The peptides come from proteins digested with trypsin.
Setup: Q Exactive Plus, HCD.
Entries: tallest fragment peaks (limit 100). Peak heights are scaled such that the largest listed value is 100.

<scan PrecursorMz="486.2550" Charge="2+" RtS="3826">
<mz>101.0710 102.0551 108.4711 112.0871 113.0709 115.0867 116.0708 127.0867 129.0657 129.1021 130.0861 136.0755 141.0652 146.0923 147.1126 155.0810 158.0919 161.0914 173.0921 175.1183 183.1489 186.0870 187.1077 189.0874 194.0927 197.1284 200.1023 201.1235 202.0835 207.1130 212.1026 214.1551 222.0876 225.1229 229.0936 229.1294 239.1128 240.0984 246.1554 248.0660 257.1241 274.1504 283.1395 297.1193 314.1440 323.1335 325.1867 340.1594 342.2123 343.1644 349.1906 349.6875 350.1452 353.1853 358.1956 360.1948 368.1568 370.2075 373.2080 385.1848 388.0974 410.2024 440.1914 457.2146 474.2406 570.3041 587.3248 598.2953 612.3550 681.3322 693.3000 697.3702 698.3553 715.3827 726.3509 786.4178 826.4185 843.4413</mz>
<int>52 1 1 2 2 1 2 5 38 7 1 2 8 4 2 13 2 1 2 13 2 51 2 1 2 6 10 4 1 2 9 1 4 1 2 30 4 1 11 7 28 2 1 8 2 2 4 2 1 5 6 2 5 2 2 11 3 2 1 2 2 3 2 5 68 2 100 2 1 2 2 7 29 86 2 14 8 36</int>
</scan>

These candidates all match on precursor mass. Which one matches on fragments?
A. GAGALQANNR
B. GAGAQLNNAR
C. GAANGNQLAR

GAGAQLNNAR, option B. The counts of b and y ions that match are 10 for A, 14 for B and 7 for C.

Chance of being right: 99%
Assigned peaks:
mz,ion
101.0710,a2
112.0871,Imm-R-NH3
129.0657,b2
158.0919,a3
175.1183,y1
186.0870,b3
200.1023,int. AQ
229.0936,int. NN
229.1294,y2-NH3
239.1128,b4-H2O
246.1554,y2
257.1241,b4
358.1956,y6(2+)
360.1948,y3
368.1568,b5-NH3
370.2075,int. GAQL
385.1848,b5
457.2146,y4-NH3
474.2406,y4
570.3041,y5-NH3
587.3248,y5
698.3553,y6-NH3
715.3827,y6
726.3509,b8
786.4178,y7
826.4185,y8-NH3
843.4413,y8